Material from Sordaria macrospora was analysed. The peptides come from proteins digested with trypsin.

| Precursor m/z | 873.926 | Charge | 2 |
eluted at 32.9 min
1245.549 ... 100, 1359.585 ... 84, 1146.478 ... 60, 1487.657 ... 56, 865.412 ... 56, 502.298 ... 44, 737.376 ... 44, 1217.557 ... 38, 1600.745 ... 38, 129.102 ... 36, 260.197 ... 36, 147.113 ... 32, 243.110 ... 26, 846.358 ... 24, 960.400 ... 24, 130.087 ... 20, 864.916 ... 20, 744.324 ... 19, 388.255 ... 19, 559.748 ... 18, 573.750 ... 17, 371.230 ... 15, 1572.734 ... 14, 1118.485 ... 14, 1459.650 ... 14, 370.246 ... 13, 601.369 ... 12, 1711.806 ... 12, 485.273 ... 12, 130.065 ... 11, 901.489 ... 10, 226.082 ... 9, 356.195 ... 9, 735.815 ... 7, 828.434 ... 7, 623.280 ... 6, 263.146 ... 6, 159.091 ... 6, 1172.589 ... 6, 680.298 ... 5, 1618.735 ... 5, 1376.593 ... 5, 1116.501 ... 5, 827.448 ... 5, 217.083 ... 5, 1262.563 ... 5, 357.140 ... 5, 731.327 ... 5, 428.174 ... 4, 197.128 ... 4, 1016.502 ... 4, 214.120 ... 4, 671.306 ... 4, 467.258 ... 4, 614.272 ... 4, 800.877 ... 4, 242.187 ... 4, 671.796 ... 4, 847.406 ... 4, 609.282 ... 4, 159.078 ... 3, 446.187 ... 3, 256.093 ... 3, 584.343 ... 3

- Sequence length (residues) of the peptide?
  Residues: 15.

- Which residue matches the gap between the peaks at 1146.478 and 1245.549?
  The gap comes to 99.071. The residue that fits is valine (V), residue mass 99.068.

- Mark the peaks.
  y1 at 147.113 | y2 at 260.197 | y3 at 388.255 | y4 at 502.298 | y5 at 601.369 | y7 at 901.489 | y8 at 1016.502 | y12++ at 737.376 | b2 at 159.078 | b5 at 446.187 | b7 at 731.327 | b8 at 846.358 | b9 at 960.400 | b10 at 1146.478 | b10++ at 573.750 | b11 at 1245.549 | b11++ at 623.280 | b12 at 1359.585 | b12++ at 680.298 | b13 at 1487.657 | b13++ at 744.324 | b14 at 1600.745 | b14++ at 800.877 | y1-H2O at 129.102 | y1-NH3 at 130.087 | y2-H2O at 242.187 | y3-H2O at 370.246 | y3-NH3 at 371.230 | y4-NH3 at 485.273 | y5-NH3 at 584.343 | b3-H2O at 256.093 | b4-H2O at 357.140 | b5-H2O at 428.174 | b11-H2O++ at 614.272 | b12-H2O++ at 671.306 | b12-NH3++ at 671.796 | b13-NH3++ at 735.815 | a10 at 1118.485 | a11 at 1217.557 | a13 at 1459.650 | a14 at 1572.734 | prec-H2O++ at 864.916 | prec-NH3++ at 865.412 | int(VN) at 214.120 | int(N(+0.98)T) at 217.083 | int(NQ) at 243.110 | int(NQL) at 356.195 | Imm-W at 159.091

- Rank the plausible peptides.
  ASN(+0.98)TAERDNWVNQLK
Confidence: confident, 98%

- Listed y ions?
  y1, y2, y3, y4, y5, y7, y8 and y12.

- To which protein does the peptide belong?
  PH domain-containing protein (SMACR_00211, A0A8S9A1B3), residues 187 to 201.

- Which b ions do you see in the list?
  b2, b5, b7, b8, b9, b10, b11, b12, b13 and b14.

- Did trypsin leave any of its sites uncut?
  Yes: after R7 (1 in all).